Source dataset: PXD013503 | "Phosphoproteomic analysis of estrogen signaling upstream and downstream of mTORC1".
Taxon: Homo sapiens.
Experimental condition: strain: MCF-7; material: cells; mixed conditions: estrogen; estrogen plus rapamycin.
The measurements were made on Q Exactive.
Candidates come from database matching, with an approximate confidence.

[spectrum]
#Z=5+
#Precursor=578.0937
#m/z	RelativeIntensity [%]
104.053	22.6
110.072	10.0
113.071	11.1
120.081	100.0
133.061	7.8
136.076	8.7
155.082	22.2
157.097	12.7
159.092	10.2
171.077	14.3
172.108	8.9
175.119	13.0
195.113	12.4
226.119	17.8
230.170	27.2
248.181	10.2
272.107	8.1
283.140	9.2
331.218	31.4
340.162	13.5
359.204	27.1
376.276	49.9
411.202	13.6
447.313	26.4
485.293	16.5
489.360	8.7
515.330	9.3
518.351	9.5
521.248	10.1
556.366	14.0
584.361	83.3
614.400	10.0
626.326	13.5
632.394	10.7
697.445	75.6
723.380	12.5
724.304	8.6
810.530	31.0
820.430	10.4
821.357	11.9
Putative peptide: no confident match
Precursor neutral mass: 2885.432 Da